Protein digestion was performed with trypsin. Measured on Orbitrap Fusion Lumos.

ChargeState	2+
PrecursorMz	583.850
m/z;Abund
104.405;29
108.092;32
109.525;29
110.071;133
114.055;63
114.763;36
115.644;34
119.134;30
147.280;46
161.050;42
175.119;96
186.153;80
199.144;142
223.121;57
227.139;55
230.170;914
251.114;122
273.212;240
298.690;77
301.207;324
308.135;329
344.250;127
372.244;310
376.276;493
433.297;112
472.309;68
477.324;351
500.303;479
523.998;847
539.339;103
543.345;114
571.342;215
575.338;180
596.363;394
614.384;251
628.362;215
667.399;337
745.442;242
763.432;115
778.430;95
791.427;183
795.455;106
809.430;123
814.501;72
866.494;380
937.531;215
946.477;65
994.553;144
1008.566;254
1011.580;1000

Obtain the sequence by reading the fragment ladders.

The precursor ion (m/z 583.850, charge 2+) has a neutral mass of 1165.685 Da.

y ladder, read from the C-terminal end, beginning with water plus a proton (19.018):
y1 376.276: +357.258 = K(+229.16)
y2 539.339: +163.063 = Y
y3 596.363: +57.024 = G
y4 667.399: +71.036 = A
y5 795.455: +128.056 = Q
y6 866.494: +71.039 = A
From the last y ion to the intact peptide (MH+): 300.20 = A with the terminal +229.16

With a proton (1.007) as the starting point, the b ladder from the N-terminus reads:
b1 301.207: +300.200 = A with the terminal +229.16
b2 372.244: +71.037 = A
b3 500.303: +128.059 = Q
b4 571.342: +71.039 = A
b5 628.362: +57.020 = G
b6 791.427: +163.065 = Y
From the last b ion up to MH+ less water: 357.26 = K(+229.16)

For the matched peptide, [TMT6plex]-AAQAGYK[TMT6plex], the calculated mass is 1165.686 Da.

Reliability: 0.99
Assigned peaks:
376.276  y1+
539.339  y2+
596.363  y3+
667.399  y4+
795.455  y5+
866.494  y6+
301.207  b1+
372.244  b2+
500.303  b3+
571.342  b4+
628.362  b5+
791.427  b6+
778.430  y5-NH3+
273.212  a1+
344.250  a2+
472.309  a3+
543.345  a4+
763.432  a6+
575.338  precursor-NH3++
230.170  tag ion